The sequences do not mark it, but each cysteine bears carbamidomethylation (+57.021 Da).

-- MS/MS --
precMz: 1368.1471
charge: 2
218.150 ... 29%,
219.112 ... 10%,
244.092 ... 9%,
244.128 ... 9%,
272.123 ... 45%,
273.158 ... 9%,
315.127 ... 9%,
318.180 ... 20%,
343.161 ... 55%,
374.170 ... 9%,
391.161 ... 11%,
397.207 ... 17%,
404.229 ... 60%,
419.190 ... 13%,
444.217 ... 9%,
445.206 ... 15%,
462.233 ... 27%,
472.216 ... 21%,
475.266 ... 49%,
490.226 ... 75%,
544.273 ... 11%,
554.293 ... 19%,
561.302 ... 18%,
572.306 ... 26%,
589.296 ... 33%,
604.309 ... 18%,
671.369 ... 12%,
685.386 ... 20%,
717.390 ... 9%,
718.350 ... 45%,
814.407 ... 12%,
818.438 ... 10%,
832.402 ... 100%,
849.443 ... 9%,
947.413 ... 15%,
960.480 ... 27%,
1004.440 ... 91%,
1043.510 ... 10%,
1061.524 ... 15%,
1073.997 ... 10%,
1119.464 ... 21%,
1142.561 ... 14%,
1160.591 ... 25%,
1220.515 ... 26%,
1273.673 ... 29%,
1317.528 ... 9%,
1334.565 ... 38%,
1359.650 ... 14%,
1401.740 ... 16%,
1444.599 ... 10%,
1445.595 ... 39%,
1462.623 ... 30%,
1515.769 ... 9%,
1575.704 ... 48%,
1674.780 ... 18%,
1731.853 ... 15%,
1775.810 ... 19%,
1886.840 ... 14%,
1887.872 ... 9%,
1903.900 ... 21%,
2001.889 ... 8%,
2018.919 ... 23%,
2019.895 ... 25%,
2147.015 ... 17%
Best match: GDVAFVKDQTVIQNTDGN(+0.98)NNEAWAK [80%]; else GDVAFVKDQTVIQNTDGNN(+0.98)NEAWAK [15%]
Organism: Bos taurus
What each peak is (top candidate):
  218.150 y2
  404.229 y3
  475.266 y4
  604.309 y5
  718.350 y6
  832.402 y7
  947.413 y8
  1004.440 y9
  1119.464 y10
  1220.515 y11
  1334.565 y12
  1462.623 y13
  1575.704 y14
  1674.780 y15
  1775.810 y16
  2018.919 y18
  2147.015 y19
  1073.997 y19²⁺
  272.123 b3
  343.161 b4
  490.226 b5
  589.296 b6
  717.390 b7
  960.480 b9
  1061.524 b10
  1160.591 b11
  1273.673 b12
  1401.740 b13
  1515.769 b14
  1731.853 b16
  1903.900 b18
  1317.528 y12-NH3
  1444.599 y13-H2O
  1445.595 y13-NH3
  2001.889 y18-NH3
  472.216 b5-H2O
  814.407 b8-H2O
  1043.510 b10-H2O
  244.128 a3
  462.233 a5
  561.302 a6
  1359.650 parent-NH3²⁺
  219.112 int(AF)
  244.092 int(DQ)
  315.127 int(NEA)
  318.180 int(VAF)

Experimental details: Species in the dataset: Aedes aegypti and Dengue virus. For digestion, trypsin was used.